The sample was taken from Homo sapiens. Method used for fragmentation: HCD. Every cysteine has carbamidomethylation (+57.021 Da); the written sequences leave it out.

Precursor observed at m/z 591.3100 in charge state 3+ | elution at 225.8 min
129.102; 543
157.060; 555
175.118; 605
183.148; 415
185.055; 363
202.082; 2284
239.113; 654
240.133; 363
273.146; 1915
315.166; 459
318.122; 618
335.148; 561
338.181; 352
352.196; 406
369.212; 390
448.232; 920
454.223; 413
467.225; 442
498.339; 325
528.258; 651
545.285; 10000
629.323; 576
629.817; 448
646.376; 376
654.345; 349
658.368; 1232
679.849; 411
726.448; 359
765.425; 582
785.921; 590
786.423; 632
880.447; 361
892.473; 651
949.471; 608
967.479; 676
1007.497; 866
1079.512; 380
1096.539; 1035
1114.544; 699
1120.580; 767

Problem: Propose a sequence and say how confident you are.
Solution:
1) SNLVTHLDSFLPICR 0.99

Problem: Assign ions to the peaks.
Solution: y1 = 175.118, b2-NH3 = 185.055, b2 = 202.082, internal-TH = 239.113, y4²⁺ = 273.146, b3 = 315.166, y2-NH3 = 318.122, y2 = 335.148, internal-VTH = 338.181, internal-THL = 352.196, y3 = 448.232, internal-THLD = 467.225, y4-NH3 = 528.258, y4 = 545.285, y10²⁺ = 629.323, y5 = 658.368, y11²⁺ = 679.849, b7 = 765.425, y13²⁺ = 785.921, y13²⁺ 13C = 786.423, b8 = 880.447, y7 = 892.473, b9-H2O = 949.471, b9 = 967.479, y8 = 1007.497, b10-H2O = 1096.539, b10 = 1114.544, y9 = 1120.580

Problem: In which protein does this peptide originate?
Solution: Kinetochore protein Nuf2 (NUF2, Q9BZD4), residues 86 to 100.

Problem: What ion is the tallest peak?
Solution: The signal at m/z 545.285 corresponds to y4, namely the last 4 residues (PICR), charge 1+.

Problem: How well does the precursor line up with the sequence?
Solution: The calculated m/z comes out at 591.3102, for an error of -0.3 ppm.

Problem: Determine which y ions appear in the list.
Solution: y1, y2, y3, y4, y5, y7, y8, y9, y10, y11 and y13.